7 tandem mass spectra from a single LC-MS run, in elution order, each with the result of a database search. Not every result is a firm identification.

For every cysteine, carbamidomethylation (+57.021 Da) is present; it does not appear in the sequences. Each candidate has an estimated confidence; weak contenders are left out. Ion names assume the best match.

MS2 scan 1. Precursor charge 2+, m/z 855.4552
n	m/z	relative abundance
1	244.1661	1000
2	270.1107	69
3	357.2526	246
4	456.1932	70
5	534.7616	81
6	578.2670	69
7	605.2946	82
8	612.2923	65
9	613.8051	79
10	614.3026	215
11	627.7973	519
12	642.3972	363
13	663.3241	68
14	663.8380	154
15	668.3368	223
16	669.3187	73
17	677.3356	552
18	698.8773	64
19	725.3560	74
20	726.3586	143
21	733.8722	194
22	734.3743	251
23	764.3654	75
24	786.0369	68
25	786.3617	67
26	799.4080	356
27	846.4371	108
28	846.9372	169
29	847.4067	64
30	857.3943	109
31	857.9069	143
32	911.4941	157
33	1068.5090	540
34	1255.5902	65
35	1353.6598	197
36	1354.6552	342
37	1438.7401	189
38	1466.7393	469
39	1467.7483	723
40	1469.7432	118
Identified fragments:
ion	m/z
y2	244.1661
y3	357.2526
y5	642.3972
y8	911.4941
b7	799.4080
b10	1068.5090
b10^2+	534.7616
b11^2+	627.7973
b12	1353.6598
b12^2+	677.3356
b13	1466.7393
b13^2+	733.8722
b12-H2O^2+	668.3368
b13-NH3^2+	725.3560
a13	1438.7401
precursor-H2O^2+	846.4371
precursor-NH3^2+	846.9372
internal-PGD	270.1107
b13^2+ 13C	734.3743
b13 13C	1467.7483
Candidate: ASNEQLRPGDWVIPK
Assignment confidence: 90%
Elemental formula: C76H120N22O23 | Mass error: +3.6 ppm | Stretches of unproven order: A1-R7, P8-D10, P14-K15

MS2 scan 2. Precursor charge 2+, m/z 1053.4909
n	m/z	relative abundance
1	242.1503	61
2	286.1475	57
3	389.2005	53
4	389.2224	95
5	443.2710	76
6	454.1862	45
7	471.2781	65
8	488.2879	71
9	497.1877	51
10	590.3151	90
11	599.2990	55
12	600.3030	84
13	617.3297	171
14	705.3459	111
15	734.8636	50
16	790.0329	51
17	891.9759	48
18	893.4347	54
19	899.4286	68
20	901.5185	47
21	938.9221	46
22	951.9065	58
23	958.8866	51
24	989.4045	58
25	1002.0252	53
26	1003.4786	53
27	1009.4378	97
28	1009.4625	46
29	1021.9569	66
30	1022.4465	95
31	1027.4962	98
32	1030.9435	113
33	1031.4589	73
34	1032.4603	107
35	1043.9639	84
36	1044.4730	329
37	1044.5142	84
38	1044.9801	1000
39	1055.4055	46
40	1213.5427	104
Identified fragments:
ion	m/z
y6	590.3151
y7	705.3459
y9	899.4286
y10	1027.4962
y12	1213.5427
b2	242.1503
b3	389.2224
b4	488.2879
b5	617.3297
b7	893.4347
y10-H2O	1009.4625
b5-NH3	600.3030
precursor-H2O^2+	1044.4730
precursor-NH3^2+	1044.9801
Candidate: QLFVEFEGEQGHDEGGLSK
Assignment confidence: 99%
Elemental formula: C92H136N24O33 | Mass error: -1.4 ppm | Stretches of unproven order: Q1-L2, F6-E7, G8-E9, G11-H12, E14-K19

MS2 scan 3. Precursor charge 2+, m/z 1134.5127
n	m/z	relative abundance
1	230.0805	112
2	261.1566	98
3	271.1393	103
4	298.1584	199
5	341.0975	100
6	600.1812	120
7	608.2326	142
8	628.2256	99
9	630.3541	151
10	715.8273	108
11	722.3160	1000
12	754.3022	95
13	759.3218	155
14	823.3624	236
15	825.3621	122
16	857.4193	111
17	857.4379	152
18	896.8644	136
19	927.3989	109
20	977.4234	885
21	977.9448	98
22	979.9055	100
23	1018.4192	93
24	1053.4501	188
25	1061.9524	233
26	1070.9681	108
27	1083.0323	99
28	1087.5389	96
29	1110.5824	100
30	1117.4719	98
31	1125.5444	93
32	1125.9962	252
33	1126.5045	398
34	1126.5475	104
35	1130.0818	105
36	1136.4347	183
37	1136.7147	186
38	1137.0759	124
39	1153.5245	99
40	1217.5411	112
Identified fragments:
ion	m/z
y2	261.1566
y6	630.3541
y17^2+	977.4234
b12^2+	754.3022
b2-NH3	298.1584
b15-NH3^2+	896.8644
precursor-NH3^2+	1125.9962
internal-GNV	271.1393
precursor-NH3^2+ 13C	1126.5045
Candidate: WKPETEEEFEDSMGNVVNK
Assignment confidence: 60%

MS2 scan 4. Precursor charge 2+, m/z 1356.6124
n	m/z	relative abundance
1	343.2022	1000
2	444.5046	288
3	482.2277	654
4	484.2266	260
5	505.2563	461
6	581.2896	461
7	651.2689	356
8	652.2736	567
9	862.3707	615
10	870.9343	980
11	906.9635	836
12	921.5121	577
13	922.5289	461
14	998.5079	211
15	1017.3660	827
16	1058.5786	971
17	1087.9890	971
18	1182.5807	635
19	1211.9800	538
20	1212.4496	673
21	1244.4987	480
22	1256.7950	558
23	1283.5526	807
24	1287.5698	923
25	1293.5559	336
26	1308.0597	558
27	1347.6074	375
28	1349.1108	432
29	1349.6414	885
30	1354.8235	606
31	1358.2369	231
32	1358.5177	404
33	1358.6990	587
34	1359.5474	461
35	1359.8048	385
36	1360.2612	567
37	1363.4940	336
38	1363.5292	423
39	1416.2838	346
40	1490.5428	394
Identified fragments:
ion	m/z
y4	482.2277
y5	581.2896
y9	921.5121
y10	1058.5786
b8	862.3707
b24^2+	1283.5526
y20-NH3^2+	1087.9890
precursor-H2O^2+	1347.6074
Candidate: SGVYNEPDCSSTELDHGVLAVGYDK
Assignment confidence: 90%
Elemental formula: C115H174N30O44S | Mass error: +3.0 ppm | Stretches of unproven order: S1-D8, C9-D15, G17-A20, G22-D24

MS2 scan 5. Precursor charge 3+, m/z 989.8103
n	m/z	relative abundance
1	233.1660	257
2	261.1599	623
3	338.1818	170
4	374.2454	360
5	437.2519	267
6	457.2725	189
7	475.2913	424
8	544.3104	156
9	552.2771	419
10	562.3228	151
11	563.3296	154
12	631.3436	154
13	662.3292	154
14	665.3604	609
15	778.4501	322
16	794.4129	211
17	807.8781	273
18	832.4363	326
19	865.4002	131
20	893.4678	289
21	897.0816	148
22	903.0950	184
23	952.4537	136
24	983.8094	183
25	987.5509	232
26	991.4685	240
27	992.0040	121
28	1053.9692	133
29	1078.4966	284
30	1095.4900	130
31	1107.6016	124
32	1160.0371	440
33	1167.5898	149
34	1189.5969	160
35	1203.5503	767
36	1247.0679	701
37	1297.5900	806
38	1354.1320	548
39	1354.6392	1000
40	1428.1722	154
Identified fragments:
ion	m/z
y2	338.1818
y3	437.2519
y4	552.2771
y5	665.3604
y6	778.4501
y7	893.4678
y18^2+	1078.4966
y19^2+	1160.0371
y20^2+	1203.5503
y21^2+	1247.0679
y22^2+	1297.5900
y22^3+	865.4002
y23^2+	1354.1320
y23^3+	903.0950
b2	261.1599
b3	374.2454
b4	475.2913
b5	562.3228
b19^2+	1095.4900
b5-H2O	544.3104
b6-H2O	631.3436
b7-H2O	794.4129
a2	233.1660
precursor-H2O^3+	983.8094
y23^2+ 13C	1354.6392
Candidate: LFITSSYDATTHFESTCLDILDVYR
Assignment confidence: 98%
Elemental formula: C133H199N31O44S | Mass error: +2.8 ppm | Stretches of unproven order: L1-F2, D8-L18, Y24-R25

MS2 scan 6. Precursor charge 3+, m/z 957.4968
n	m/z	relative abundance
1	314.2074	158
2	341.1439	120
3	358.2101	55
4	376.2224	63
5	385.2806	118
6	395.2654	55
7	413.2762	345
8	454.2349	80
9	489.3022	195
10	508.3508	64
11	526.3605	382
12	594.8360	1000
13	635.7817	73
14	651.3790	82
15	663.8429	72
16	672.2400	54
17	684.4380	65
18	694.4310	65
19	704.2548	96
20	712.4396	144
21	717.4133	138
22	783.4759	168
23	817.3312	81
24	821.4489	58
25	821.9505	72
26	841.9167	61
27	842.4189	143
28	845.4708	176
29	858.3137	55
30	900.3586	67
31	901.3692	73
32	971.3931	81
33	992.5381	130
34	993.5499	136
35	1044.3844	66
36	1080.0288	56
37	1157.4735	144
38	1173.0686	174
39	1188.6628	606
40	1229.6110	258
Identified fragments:
ion	m/z
y3	376.2224
y4	489.3022
y19^2+	1080.0288
y20^2+	1173.0686
y21^2+	1229.6110
b3	314.2074
b4	413.2762
b5	526.3605
b6	712.4396
b7	783.4759
y3-H2O	358.2101
b4-H2O	395.2654
b5-H2O	508.3508
b6-H2O	694.4310
a4	385.2806
internal-PEN	341.1439
Candidate: SILVIWADDVDPENLPVFQETLQTK
Assignment confidence: 90%
Elemental formula: C131H204N30O42 | Mass error: -2.2 ppm | Stretches of unproven order: S1-L3, D8-T21, Q23-K25

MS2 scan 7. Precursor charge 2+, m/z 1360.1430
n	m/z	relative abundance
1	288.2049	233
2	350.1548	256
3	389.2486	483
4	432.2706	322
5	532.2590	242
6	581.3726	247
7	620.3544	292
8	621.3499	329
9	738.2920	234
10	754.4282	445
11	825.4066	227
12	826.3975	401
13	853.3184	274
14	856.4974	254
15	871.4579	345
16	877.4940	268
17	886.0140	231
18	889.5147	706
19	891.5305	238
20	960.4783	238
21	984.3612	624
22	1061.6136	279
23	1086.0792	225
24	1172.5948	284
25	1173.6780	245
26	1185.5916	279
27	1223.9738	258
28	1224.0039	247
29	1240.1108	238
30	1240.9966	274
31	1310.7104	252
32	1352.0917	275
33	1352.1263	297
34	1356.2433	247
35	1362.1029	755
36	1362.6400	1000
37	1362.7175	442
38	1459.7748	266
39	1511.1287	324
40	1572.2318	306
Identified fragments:
ion	m/z
y2	288.2049
y3	389.2486
y21^2+	1185.5916
b2	350.1548
b5	738.2920
b6	853.3184
b7	984.3612
Candidate: YWCIDDMADLTYLNDASVLATLR
Assignment confidence: 90%
Elemental formula: C120H183N29O39S2 | Mass error: +1.7 ppm | Stretches of unproven order: Y1-W2, C3-D5, A8-A20, L22-R23

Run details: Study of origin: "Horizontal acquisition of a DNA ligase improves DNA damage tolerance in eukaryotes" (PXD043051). In terms of species, the sample is from Adineta vaga. Sample details: material: whole animal soluble protein extract. Digestion: trypsin. For these measurements the instrument was timsTOF Pro.